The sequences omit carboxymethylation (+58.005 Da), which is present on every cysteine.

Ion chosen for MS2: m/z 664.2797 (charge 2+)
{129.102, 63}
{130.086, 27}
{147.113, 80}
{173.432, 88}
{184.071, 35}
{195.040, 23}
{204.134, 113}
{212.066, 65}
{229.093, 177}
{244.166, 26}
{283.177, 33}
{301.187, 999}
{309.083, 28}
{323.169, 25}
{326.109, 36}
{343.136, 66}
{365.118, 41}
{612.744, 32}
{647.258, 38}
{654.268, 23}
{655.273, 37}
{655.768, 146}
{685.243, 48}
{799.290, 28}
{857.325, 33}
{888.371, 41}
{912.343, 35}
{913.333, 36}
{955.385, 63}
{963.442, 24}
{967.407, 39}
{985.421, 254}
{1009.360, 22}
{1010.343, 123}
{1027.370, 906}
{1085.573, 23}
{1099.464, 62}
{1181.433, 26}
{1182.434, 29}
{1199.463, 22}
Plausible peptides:
1. NNNPSFSEDPGK and a sodium ion in place of a proton (+21.982 Da), position not fixed by the fragments [strong]
Measured neutral mass: 1326.545 Da
What each peak is: 129.102 = y1-H2O, 130.086 = y1-NH3, 147.113 = y1, 204.134 = y2, 212.066 = b2-NH3, 229.093 = b2, 283.177 = y3-H2O, 301.187 = y3, 326.109 = b3-NH3, 343.136 = b3, 654.268 = y6, 655.273 = precursor-H2O²⁺, 655.768 = precursor-NH3²⁺, 685.243 = internal-PSFSE(+21.98)D, 888.371 = y8, 912.343 = b8, 967.407 = y9-H2O, 985.421 = y9, 1009.360 = b9-H2O, 1010.343 = b9-NH3, 1027.370 = b9, 1099.464 = y10

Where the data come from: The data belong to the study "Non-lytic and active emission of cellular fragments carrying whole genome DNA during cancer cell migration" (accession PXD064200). Source organism: Mus musculus. The peptides result from digestion with trypsin. Instrument | Orbitrap Fusion.